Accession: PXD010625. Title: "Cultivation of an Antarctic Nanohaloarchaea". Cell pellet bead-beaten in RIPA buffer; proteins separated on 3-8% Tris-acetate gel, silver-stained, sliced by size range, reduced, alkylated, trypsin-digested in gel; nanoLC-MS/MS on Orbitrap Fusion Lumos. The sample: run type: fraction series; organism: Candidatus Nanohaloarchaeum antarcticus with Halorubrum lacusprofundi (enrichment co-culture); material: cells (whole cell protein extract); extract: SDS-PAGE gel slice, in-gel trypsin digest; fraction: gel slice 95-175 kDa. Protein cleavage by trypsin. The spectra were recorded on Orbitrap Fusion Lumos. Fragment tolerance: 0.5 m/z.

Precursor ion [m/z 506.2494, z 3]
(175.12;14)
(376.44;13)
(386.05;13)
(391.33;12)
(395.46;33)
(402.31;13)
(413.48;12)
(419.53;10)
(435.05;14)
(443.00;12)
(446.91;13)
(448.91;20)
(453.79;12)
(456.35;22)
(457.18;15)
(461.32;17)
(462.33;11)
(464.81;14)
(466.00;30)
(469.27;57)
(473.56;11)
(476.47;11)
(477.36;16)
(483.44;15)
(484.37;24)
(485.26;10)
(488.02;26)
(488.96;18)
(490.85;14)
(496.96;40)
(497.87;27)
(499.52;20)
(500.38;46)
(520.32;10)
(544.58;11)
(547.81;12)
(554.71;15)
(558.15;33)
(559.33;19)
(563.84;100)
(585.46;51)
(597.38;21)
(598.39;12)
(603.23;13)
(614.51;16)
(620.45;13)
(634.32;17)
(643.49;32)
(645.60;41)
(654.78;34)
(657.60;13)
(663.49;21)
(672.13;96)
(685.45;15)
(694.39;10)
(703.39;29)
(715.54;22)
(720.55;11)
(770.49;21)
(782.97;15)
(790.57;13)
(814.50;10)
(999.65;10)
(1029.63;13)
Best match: SSGGNDGGDGKPLTVR
ID confidence: 0.99
Formula: C60H101N21O25; Calculated mass: 1515.7277 Da; Cleavages seen: 6 of 15
Fragment assignments: y1 or b2 at 175.12; b5-NH3 or y7++ at 386.05; y11++ at 558.15; y5 at 585.46; y13++ at 643.49; y14++ or b15++ at 672.13; y15++ at 715.54; y7 at 770.49; y10 at 999.65